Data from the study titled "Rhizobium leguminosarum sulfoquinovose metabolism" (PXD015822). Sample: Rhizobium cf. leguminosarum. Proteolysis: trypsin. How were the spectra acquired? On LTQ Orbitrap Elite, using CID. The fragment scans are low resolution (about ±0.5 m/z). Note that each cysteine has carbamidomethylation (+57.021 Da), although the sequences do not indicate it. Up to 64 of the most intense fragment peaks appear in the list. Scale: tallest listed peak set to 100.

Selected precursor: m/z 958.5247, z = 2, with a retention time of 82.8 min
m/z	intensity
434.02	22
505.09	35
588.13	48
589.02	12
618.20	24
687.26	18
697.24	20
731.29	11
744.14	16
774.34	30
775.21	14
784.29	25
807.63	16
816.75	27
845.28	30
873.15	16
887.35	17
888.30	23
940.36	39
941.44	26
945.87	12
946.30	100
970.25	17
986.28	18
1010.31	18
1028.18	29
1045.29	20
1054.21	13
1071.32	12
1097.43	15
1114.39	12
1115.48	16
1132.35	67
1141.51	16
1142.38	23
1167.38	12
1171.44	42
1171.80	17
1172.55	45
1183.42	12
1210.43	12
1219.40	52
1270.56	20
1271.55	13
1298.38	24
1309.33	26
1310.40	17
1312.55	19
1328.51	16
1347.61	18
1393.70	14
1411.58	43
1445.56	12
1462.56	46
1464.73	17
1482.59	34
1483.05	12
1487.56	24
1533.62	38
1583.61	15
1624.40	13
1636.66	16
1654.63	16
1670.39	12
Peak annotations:
- 434.02: y_4
- 505.09: y_5
- 618.20: y_6
- 731.29: y_7
- 845.28: y_8
- 946.30: y_9
- 1045.29: y_10
- 1132.35: y_11
- 1219.40: y_12
- 1347.61: y_13
- 1462.56: y_14
- 1533.62: y_15
- 816.75: y_16^2
- 697.24: b_7
- 784.29: b_8
- 970.25: b_10
- 1071.32: b_11
- 1298.38: b_13
- 1411.58: b_14
- 1482.59: b_15
- 1583.61: b_16
- 1654.63: b_17
- 1114.39: y_11-H2O
- 1445.56: y_14-NH3
- 1167.38: b_12-H2O
- 1636.66: b_17-H2O
- 1270.56: a_13
Match: AVIVADQSSVTNLLATADK
Posterior probability: 90%
PTMs: none
Chemical formula: C82H142N22O30
Share of listed intensity explained: 51%
Backbone bonds with an ion: 15 of 18
Precursor neutral mass: 1915.035 Da